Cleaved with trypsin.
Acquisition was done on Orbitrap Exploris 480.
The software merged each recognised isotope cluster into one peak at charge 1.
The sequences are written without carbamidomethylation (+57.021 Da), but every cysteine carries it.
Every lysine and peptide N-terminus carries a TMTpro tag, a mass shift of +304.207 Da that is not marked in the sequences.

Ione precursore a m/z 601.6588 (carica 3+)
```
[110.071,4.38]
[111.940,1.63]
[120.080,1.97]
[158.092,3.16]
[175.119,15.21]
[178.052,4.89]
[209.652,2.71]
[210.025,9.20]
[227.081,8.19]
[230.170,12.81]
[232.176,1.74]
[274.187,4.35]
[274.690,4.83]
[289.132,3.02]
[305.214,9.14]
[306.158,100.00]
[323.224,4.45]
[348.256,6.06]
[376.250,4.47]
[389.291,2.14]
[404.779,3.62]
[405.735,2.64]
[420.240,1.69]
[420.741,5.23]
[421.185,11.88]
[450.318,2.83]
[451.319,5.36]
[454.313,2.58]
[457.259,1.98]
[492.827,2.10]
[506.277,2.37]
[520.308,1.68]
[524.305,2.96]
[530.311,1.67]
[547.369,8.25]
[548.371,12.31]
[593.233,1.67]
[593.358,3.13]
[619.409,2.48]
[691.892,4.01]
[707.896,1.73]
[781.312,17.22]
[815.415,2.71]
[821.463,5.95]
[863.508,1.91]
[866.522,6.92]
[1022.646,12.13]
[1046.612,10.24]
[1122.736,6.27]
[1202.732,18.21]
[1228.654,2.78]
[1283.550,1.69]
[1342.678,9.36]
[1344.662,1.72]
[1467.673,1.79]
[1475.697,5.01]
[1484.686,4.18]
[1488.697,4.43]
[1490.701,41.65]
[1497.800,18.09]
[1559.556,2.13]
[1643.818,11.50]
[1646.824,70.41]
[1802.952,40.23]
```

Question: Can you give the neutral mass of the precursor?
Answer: The value is 1801.955 Da, the product of (m/z − 1.00728) and 3.

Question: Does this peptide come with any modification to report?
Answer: None to report.

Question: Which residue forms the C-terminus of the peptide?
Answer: R = arginine.

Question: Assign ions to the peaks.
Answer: y1-NH3 = 158.092; y1 = 175.119; y2-NH3 = 289.132; cleaved tag = 305.214; y2 = 306.158; a1 = 348.256; b1 = 376.250; b2++ = 404.779; y3 = 421.185; b3++ = 454.313; y5 = 593.233; b8++ = 691.892; y7 = 781.312; b4 = 1022.646; b9 = 1497.800; prec = 1802.952

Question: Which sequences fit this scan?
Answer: AKVDTSGDDMR - high, 99%

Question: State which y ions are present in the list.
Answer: y1, y2, y3, y5 and y7.

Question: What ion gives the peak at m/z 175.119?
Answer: The peak at m/z 175.119 is the ion y1, which here means the last residue (R), charge 1+.

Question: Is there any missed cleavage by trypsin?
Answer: 1 missed: after K2.

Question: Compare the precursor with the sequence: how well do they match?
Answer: The theoretical m/z is 601.6569, which gives an error of +3.1 ppm.